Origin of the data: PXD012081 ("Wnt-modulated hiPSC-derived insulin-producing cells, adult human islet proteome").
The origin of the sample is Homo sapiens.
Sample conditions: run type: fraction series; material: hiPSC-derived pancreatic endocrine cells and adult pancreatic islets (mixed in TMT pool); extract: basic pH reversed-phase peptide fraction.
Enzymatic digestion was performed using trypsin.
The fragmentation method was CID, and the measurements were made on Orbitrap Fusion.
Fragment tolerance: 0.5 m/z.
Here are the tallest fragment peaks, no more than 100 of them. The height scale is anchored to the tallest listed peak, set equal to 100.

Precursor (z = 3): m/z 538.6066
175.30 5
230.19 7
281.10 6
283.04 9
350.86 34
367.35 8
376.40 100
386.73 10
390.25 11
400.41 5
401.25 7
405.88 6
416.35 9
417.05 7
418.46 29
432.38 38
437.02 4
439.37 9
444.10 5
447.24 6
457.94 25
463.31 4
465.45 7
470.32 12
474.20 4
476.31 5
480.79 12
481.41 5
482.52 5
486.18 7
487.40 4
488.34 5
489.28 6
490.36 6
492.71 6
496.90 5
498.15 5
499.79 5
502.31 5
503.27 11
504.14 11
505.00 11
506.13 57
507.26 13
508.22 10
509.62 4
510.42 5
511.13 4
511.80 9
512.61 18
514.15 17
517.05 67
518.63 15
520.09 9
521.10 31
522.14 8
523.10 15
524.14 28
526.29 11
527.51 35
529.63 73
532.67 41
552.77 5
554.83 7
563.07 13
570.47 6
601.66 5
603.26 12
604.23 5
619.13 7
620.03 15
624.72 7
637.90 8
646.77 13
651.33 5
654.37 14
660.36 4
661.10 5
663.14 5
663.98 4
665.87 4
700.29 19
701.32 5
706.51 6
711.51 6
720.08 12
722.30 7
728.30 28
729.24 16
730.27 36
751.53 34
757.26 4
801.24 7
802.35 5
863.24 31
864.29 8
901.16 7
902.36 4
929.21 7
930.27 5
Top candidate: [+229.1629]-HM[+15.9949]ADYPDYK[+229.1629] (prob. 95%)
Modified residues: a TMT 6/10/11-plex tag on the N-terminus, oxidation on M2 and a TMT 6/10/11-plex tag on K9; Chemical formula: C67[13C]8H110N14[15N]2O21S; Theoretical neutral mass: 1612.7961 Da; Precursor error: +1.1 ppm; Share of listed intensity explained: 30%; Cleavages seen: 5 of 8; Residues the ladder does not order: H1-M2, A3-D4, D7-Y8
Labelled peaks:
- y3, 654.37
- y4, 751.53
- y5^2, 457.94
- b2, 514.15
- b4, 700.29
- b4^2, 350.86
- b5, 863.24
- b5^2, 432.38
- b6^2, 480.79
- b8^2, 620.03
- b1 or y4-H2O^2, 367.35
- y1 or y4^2, 376.40
- precursor-H2O^3, 532.67
- b4 M+1, 701.32
- b5 M+1, 864.29